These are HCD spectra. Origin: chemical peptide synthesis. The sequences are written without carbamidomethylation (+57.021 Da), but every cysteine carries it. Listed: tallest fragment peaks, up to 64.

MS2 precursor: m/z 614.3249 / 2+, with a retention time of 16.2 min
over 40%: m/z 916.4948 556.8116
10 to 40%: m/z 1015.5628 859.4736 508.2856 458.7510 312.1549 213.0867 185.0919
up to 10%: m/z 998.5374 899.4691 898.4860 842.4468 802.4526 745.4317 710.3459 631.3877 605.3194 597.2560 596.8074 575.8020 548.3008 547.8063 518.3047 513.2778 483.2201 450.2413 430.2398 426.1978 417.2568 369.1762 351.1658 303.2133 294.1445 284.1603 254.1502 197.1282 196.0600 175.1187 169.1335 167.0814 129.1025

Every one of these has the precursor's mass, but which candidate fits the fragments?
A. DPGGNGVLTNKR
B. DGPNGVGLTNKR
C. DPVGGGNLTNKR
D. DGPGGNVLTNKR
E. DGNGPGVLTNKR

Pick C, DPVGGGNLTNKR. b and y ions that find a matching peak: 11 for A, 8 for B, 21 for C, 8 for D and 8 for E.

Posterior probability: 99%
Fragment annotation: 169.13 -> PV-CO internal, 175.12 -> y1+, 185.09 -> a2+, 197.13 -> PV internal, 213.09 -> b2+, 254.15 -> PVG internal, 284.16 -> a3+, 294.14 -> b3-H2O+, 303.21 -> y2+, 312.15 -> b3+, 351.17 -> b4-H2O+, 369.18 -> b4+, 417.26 -> y3+, 426.20 -> b5+, 430.24 -> y8++, 450.24 -> y9-NH3++, 458.75 -> y9++, 483.22 -> b6+, 508.29 -> y10++, 518.30 -> y4+, 547.81 -> y11-H2O++, 548.30 -> y11-NH3++, 556.81 -> y11++, 597.26 -> b7+, 605.32 -> parent-H2O++, 631.39 -> y5+, 710.35 -> b8+, 745.43 -> y6+, 802.45 -> y7+, 842.45 -> y8-NH3+, 859.47 -> y8+, 898.49 -> y9-H2O+, 899.47 -> y9-NH3+, 916.49 -> y9+, 998.54 -> y10-NH3+, 1015.56 -> y10+